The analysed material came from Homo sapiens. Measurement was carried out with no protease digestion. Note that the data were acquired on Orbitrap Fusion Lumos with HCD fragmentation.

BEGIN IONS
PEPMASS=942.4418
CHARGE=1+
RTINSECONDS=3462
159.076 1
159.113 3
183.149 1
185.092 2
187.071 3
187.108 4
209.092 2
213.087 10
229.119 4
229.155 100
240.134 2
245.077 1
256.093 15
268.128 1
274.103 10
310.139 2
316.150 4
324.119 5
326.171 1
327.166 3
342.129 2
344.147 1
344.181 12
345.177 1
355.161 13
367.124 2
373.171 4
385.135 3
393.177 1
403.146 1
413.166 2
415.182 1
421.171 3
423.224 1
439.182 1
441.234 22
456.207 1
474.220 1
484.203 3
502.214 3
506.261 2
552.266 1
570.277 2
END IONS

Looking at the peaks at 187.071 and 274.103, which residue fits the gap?
A residue mass of 87.032, that of serine (S), matches the observed gap of 87.032.

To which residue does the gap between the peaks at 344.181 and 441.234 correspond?
Measured gap 97.053 versus residue mass 97.053: a match to proline (P).

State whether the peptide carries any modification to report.
Modifications to report: none.

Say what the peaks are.
229.155 is y2 +PL, 344.181 is y3 +D, 441.234 is y4 +P, 570.277 is y5 +E, 187.071 is b2 +DA, 274.103 is b3 +S, 373.171 is b4 +V, 502.214 is b5 +E, 326.171 is y3-H2O, 423.224 is y4-H2O, 552.266 is y5-H2O, 355.161 is b4-H2O, 484.203 is b5-H2O, 159.076 is a2, 345.177 is a4, 474.220 is a5, 159.113 is SV-CO internal, 185.092 is PD-CO internal, 187.108 is SV internal, 213.087 is PD internal, 229.119 is VE internal, 310.139 is PDP internal, 316.150 is SVE internal, 324.119 is EPD-H2O internal, 342.129 is EPD internal, 439.182 is EPDP internal

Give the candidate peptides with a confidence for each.
1. DASVEPDPL (0.99)

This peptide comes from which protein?
NADH dehydrogenase [ubiquinone] 1 beta subcomplex subunit 7 (NDUFB7, P17568), residues 12 to 20.

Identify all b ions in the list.
b2, b3, b4 and b5.

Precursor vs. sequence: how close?
Theory gives m/z 942.4415; the error is then +0.4 ppm.

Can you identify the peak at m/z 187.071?
mz=187.071; ion=b2; description=the first 2 residues (DA), charge 1+